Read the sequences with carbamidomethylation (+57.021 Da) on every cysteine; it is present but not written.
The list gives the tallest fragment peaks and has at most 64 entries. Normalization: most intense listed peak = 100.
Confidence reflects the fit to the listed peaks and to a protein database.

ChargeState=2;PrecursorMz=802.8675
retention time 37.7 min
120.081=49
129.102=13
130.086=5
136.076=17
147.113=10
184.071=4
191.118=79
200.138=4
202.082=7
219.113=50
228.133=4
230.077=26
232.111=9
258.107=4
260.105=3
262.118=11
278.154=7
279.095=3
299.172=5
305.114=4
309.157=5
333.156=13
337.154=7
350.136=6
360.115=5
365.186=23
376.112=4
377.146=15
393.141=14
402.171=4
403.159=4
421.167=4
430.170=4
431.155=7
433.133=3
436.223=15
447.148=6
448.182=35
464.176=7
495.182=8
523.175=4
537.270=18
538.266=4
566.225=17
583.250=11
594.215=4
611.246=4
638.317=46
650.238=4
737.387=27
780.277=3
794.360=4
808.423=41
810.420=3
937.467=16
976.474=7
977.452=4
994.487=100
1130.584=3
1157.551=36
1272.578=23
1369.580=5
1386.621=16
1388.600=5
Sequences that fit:
* AFNDYGEAVTTASMK (prob. 0.99)
PTMs: none; Calculated mass: 1603.7188 Da; Precursor mass error: +1.0 ppm; Matched intensity: 85%; Cleavages seen: 13 of 14; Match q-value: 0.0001; Source protein: Titin (PSYICH_LOCUS13344, A0A9P0D1M7); Species: Psylliodes chrysocephalus; Measured neutral mass: 1603.720 Da; Order not fixed by the main ion series: A1-F2
Interpreted peaks:
immonium F	120.081
y1-18	129.102
y1-17	130.086
immonium Y	136.076
y1	147.113
a2	191.118
int ND-28	202.082
b2	219.113
int ND	230.077
int GEA	258.107
int FN	262.118
y2	278.154
int DY	279.095
b3	333.156
int YGE	350.136
y3	365.186
int FND	377.146
int NDY	393.141
b4-18	430.170
b4-17	431.155
y4	436.223
b4	448.182
y5	537.270
a5	583.250
b5-17	594.215
b5	611.246
y6	638.317
y7	737.387
b7-17	780.277
precursor-17^2	794.360
y8	808.423
y9	937.467
y10-18	976.474
y10-17	977.452
y10	994.487
y11	1157.551
y12	1272.578
y13	1386.621

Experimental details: This sample is of Psylliodes chrysocephalus origin. Recorded for this sample: material: whole body, adult females (pool of 4). Protein digestion was performed with trypsin. The instrument in this experiment was Q Exactive; ions were fragmented by HCD.